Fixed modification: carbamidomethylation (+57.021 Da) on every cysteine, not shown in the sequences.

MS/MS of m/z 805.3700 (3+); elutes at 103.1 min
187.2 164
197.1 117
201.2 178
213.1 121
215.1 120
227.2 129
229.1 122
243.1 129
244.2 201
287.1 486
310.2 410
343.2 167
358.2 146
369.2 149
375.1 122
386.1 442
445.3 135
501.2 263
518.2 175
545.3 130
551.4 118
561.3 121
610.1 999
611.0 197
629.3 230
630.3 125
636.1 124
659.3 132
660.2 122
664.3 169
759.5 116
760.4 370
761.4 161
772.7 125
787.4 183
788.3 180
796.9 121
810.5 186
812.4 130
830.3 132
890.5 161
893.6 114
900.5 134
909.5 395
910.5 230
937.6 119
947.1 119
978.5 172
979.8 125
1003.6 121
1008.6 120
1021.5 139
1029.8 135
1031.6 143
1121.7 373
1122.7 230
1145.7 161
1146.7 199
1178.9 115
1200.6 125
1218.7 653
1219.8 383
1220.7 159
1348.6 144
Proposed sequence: [Formyl]-EEVDQMFAAFPPDVTGNLDYK (fairly high)
Modified residues: formylation on the N-terminus
Chemical formula: C108H156N24O37S
Monoisotopic mass: 2413.0784 Da
Share of listed intensity explained: 54%
Backbone bonds with an ion: 12 of 20
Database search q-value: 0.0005
Protein: Myosin regulatory light chain 2, ventricular/cardiac muscle isoform (MYL2, P10916)
Observed mass: 2413.088 Da
Stretches of unproven order: E1-E2, F7-A8, A9-F10, P12-D13, T15-L18, Y20-K21
Peaks accounted for: 213.1 [y(3)++], 287.1 [b(2)+], 310.2 [y(2)+], 358.2 [a(3)+], 386.1 [b(3)+], 501.2 [b(4)+], 561.3 [y(10)++], 610.1 [y(11)++], 629.3 [b(5)+], 630.3 [b(5)+ isotope], 760.4 [b(6)+], 761.4 [b(6)+ isotope], 810.5 [y(7)+], 893.6 [y(16)++], 909.5 [y(8)+], 910.5 [y(8)+ isotope], 978.5 [b(8)+], 1021.5 [a(9)+], 1031.6 [b(9)-H2O+], 1121.7 [y(10)+], 1122.7 [y(10)+ isotope], 1218.7 [y(11)+], 1219.8 [y(11)+ isotope]

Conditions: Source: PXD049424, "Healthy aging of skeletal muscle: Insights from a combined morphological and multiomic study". Sample source (organism): Homo sapiens. Cryosections lysed in SDS buffer with sonication, reduced (TCEP), alkylated (IAA), S-Trap trypsin digestion; nano-LC C18 120 min gradient, DIA acquisition on Orbitrap with iRT standards; MaxQuant library-based LFQ. Sample conditions: material: skeletal muscle biopsy; clinical group: healthy (no neuromuscular disorder); extract: whole tissue protein lysate, tryptic digest. For digestion, trypsin was used. The instrument was Orbitrap Fusion Lumos, and the fragmentation method was HCD. Low-resolution MS/MS; allow 0.5 m/z on fragment masses.